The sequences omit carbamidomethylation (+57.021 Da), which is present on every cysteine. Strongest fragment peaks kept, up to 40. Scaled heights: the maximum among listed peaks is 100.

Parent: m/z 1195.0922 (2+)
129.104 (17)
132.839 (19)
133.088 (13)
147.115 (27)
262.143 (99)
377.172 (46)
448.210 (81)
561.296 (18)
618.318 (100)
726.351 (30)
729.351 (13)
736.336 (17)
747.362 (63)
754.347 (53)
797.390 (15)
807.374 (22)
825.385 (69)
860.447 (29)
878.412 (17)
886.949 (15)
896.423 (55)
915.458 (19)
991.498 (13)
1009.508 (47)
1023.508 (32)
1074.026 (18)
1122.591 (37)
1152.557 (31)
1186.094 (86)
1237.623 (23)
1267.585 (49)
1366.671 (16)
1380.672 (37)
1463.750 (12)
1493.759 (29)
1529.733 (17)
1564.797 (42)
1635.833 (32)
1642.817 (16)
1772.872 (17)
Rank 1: ELTSEGHAALIDEYIEGLADDK [confident]
Modified residues: none | Error: +15.3 ppm | Matched intensity: 96% | Cleavages seen: 18 of 21 | Protein: ATP synthase subunit b (atpF, A0A4R9CM30) | Location: 147-168 | Species: Carnobacterium divergens | Precursor neutral mass: 2388.170 Da | Residues whose order the peaks leave open: E1-L2, T3-E5
Peak assignments: 129.104 y1-H2O; 147.115 y1; 262.143 y2; 377.172 y3; 448.210 y4; 561.296 y5; 618.318 y6; 726.351 a7; 729.351 y7-H2O; 736.336 b7-H2O; 747.362 y7; 754.347 b7; 797.390 a8; 807.374 b8-H2O; 825.385 b8; 860.447 y8; 878.412 b9-H2O; 886.949 y16^2; 896.423 b9; 915.458 y17^2; 991.498 b10-H2O; 1009.508 b10; 1023.508 y9; 1074.026 y20^2; 1122.591 b11; 1152.557 y10; 1186.094 p-H2O^2; 1237.623 b12; 1267.585 y11; 1366.671 b13; 1380.672 y12; 1493.759 y13; 1529.733 b14; 1564.797 y14; 1635.833 y15; 1642.817 b15

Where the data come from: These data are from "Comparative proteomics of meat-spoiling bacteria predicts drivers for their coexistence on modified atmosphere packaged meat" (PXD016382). Sample conditions: material: bacterial cells; medium: meat simulation medium; time: exponential growth phase. Digest: trypsin. Setup: Q Exactive HF-X, HCD.